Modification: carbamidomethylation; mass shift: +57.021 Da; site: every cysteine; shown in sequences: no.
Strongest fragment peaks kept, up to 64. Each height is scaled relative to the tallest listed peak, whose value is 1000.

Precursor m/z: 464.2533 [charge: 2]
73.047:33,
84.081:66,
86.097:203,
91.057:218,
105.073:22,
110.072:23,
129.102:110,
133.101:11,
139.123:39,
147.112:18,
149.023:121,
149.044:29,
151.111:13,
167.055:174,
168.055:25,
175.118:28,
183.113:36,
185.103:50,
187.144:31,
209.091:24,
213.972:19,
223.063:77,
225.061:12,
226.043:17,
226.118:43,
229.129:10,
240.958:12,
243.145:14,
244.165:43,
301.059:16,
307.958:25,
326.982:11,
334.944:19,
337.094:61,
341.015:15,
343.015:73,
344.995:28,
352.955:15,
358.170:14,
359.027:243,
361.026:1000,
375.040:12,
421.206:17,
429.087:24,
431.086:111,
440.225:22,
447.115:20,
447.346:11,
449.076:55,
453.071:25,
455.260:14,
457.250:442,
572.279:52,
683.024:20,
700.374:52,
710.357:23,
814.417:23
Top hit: LNKDPNAR - firm
PTMs: none
Molecular formula: C38H66N14O13
Precursor mass error: -1.4 ppm
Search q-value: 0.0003
Protein: Phosphate carrier protein, mitochondrial (G4V6T6)
Precursor neutral mass: 926.492 Da
Ion assignments: 84.081 imm(K-NH3); 86.097 imm(L/I); 175.118 y1+; 229.129 y4++; 358.170 int NKD; 440.225 y4-NH3+; 457.250 y4+; 572.279 y5+; 700.374 y6+; 814.417 y7+

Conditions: The biological source of the sample is Schistosoma mansoni. The sample: material: male head; time: adult, 45 days after mouse infection; sex: male. Protein cleavage by trypsin.